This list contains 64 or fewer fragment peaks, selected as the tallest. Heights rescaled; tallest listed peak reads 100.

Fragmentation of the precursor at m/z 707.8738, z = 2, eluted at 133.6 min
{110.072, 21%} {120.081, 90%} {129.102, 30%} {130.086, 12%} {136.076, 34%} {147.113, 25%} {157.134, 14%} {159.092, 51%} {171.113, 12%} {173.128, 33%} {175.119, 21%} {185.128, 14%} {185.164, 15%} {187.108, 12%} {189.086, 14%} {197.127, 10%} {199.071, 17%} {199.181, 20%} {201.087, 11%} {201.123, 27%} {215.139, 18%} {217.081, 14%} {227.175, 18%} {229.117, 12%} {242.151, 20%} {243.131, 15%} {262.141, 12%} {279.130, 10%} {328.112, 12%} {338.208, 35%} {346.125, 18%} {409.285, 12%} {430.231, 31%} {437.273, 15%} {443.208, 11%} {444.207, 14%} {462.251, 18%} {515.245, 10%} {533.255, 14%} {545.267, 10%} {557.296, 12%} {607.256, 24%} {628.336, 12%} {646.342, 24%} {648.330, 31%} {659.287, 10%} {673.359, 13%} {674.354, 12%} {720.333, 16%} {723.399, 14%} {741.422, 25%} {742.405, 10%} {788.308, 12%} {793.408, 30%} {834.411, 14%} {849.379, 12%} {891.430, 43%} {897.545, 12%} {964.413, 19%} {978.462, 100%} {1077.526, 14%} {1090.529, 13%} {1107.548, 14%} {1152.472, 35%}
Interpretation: (pyro)-QLLVSGWWGMVR
Reliability: near certain, 99%
Modifications: cyclisation to pyroglutamate on the N-terminus
Molecular formula: C67H99N17O15S
Theoretical neutral mass: 1413.7227 Da
Mass error: +7.3 ppm
Intensity explained: 27%
Bonds covered: 7 of 11
Taxon: Rattus norvegicus
Peak annotations:
{110.072, 21%}(?) {120.081, 90%}(?) {129.102, 30%}(?) {130.086, 12%}(?) {136.076, 34%}(?) {147.113, 25%}(?) {157.134, 14%}(?) {159.092, 51%}(W immonium) {171.113, 12%}(?) {173.128, 33%}(?) {175.119, 21%}(y1) {185.128, 14%}(?) {185.164, 15%}(?) {187.108, 12%}(?) {189.086, 14%}(?) {197.127, 10%}(a2) {199.071, 17%}(?) {199.181, 20%}(?) {201.087, 11%}(?) {201.123, 27%}(?) {215.139, 18%}(?) {217.081, 14%}(?) {227.175, 18%}(?) {229.117, 12%}(?) {242.151, 20%}(?) {243.131, 15%}(?) {262.141, 12%}(?) {279.130, 10%}(?) {328.112, 12%}(?) {338.208, 35%}(b3) {346.125, 18%}(?) {409.285, 12%}(?) {430.231, 31%}(?) {437.273, 15%}(b4) {443.208, 11%}(?) {444.207, 14%}(?) {462.251, 18%}(y4) {515.245, 10%}(?) {533.255, 14%}(?) {545.267, 10%}(?) {557.296, 12%}(?) {607.256, 24%}(?) {628.336, 12%}(?) {646.342, 24%}(?) {648.330, 31%}(y5) {659.287, 10%}(?) {673.359, 13%}(?) {674.354, 12%}(?) {720.333, 16%}(?) {723.399, 14%}(?) {741.422, 25%}(?) {742.405, 10%}(?) {788.308, 12%}(?) {793.408, 30%}(?) {834.411, 14%}(y6) {849.379, 12%}(?) {891.430, 43%}(y7) {897.545, 12%}(?) {964.413, 19%}(?) {978.462, 100%}(y8) {1077.526, 14%}(y9) {1090.529, 13%}(?) {1107.548, 14%}(?) {1152.472, 35%}(?)

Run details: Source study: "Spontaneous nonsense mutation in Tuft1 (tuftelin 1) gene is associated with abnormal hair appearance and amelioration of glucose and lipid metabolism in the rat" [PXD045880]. Organism: Rattus norvegicus. Proteolytic enzyme: trypsin. Fragmentation by HCD; spectra measured on Orbitrap Exploris 480.